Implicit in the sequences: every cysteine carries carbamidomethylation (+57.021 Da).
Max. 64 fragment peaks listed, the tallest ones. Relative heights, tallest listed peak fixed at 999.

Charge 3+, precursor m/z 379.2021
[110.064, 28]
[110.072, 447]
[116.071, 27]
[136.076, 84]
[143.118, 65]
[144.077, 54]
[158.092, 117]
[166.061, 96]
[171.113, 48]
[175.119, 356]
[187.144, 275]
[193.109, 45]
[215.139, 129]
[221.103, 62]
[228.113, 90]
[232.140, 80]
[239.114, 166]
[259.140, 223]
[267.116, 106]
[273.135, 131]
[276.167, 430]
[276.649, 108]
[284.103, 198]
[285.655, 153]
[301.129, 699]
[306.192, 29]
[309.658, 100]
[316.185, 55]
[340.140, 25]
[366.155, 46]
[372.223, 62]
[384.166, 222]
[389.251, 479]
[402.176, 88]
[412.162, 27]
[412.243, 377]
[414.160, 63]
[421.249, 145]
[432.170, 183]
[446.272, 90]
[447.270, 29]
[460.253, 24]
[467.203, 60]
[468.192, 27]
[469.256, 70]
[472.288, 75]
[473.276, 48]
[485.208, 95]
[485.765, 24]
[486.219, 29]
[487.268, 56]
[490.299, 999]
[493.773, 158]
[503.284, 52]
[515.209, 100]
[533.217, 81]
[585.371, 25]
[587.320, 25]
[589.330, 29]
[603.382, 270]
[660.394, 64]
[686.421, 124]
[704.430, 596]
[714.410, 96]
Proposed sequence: MYHTITLTR, firm, 99%
Modifications: none; Share of listed intensity explained: 79%; Bond coverage: 7 of 8; Precursor neutral mass: 1134.584 Da
What each peak is: 110.072 = immonium H, 136.076 = immonium Y, 158.092 = y1-NH3, 175.119 = y1, 187.144 = int. TI-CO, 215.139 = int. TI, 221.103 = int. HT-H2O, 239.114 = int. HT, 259.140 = y2-NH3, 267.116 = b4++, 273.135 = int. YH-CO, 276.167 = y2, 301.129 = int. YH, 316.185 = int. TIT, 372.223 = y3-NH3, 384.166 = int. YHT-H2O, 389.251 = y3, 402.176 = int. YHT, 412.243 = y7-H2O++, 414.160 = b3-H2O, 421.249 = y7++, 432.170 = b3, 472.288 = y4-H2O, 473.276 = y4-NH3, 490.299 = y4, 493.773 = y8-H2O++, 515.209 = b4-H2O, 533.217 = b4, 585.371 = y5-H2O, 603.382 = y5, 686.421 = y6-H2O, 704.430 = y6

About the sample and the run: The sample was prepared from Homo sapiens. Fragmented by HCD.